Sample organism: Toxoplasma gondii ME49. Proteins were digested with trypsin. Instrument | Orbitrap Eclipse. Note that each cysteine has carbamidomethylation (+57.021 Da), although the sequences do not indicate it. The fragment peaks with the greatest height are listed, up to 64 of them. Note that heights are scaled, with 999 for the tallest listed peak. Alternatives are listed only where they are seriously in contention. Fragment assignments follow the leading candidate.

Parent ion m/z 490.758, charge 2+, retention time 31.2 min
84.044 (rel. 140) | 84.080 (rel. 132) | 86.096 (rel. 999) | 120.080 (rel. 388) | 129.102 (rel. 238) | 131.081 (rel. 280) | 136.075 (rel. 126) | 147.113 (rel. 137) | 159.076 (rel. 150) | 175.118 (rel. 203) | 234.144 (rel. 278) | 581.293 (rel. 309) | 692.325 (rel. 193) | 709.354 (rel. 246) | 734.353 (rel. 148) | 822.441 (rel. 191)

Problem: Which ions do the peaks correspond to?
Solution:
m/z 147.113: y1
m/z 234.144: y2
m/z 581.293: y5
m/z 709.354: y6
m/z 822.441: y7
m/z 159.076: b2
m/z 129.102: y1-H2O
m/z 692.325: y6-NH3
m/z 131.081: a2
m/z 84.044: imm(E-H2O)
m/z 84.080: imm(K-NH3)
m/z 86.096: imm(L/I)
m/z 120.080: imm(F)

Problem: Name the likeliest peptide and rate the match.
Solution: SAIQAFESK (prob. 99%)

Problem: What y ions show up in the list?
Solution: y1, y2, y5, y6 and y7.

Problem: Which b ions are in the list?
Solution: b2.

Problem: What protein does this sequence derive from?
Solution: Poly [ADP-ribose] polymerase (TGME49_270840, S8GIX6), residues 530 to 538.